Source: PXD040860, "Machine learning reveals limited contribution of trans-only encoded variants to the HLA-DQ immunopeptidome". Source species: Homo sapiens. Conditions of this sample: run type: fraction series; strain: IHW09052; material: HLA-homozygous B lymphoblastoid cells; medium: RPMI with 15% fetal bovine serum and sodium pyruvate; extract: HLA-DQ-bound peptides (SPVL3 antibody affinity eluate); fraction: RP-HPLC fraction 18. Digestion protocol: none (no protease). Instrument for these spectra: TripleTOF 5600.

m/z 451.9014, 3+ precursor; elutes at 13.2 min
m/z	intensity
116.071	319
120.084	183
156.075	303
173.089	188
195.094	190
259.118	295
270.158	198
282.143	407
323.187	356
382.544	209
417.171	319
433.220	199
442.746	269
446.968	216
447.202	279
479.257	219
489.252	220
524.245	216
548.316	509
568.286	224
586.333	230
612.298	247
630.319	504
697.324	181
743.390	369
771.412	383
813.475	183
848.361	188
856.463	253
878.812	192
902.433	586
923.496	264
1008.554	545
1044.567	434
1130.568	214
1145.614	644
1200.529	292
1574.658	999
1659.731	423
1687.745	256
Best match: (-17.03)-QPTSTIILHSHH
Confidence: 99%
Mods: cyclisation to pyroglutamate on the N-terminus
Molecular formula: C60H92N18O18
Precursor error: -1.0 ppm
Intensity explained: 31%
Backbone bonds with an ion: 8 of 11
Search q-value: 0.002
Source protein: Endoplasmic reticulum aminopeptidase 1 (ERAP1, Q9NZ08)
Taxon: Homo sapiens
Precursor neutral mass: 1352.682 Da
Fragment assignments:
116.071	319	?
120.084	183	?
156.075	303	y(1)+
173.089	188	?
195.094	190	?
259.118	295	y(4)++
270.158	198	?
282.143	407	a(3)+
323.187	356	?
382.544	209	y(10)+++
417.171	319	?
433.220	199	?
442.746	269	?
446.968	216	?
447.202	279	?
479.257	219	y(8)++
489.252	220	?
524.245	216	?
548.316	509	?
568.286	224	?
586.333	230	?
612.298	247	y(5)-H2O+
630.319	504	y(5)+
697.324	181	?
743.390	369	y(6)+
771.412	383	?
813.475	183	?
848.361	188	?
856.463	253	y(7)+
878.812	192	?
902.433	586	?
923.496	264	?
1008.554	545	?
1044.567	434	y(9)+
1130.568	214	?
1145.614	644	y(10)+
1200.529	292	?
1574.658	999	?
1659.731	423	?
1687.745	256	?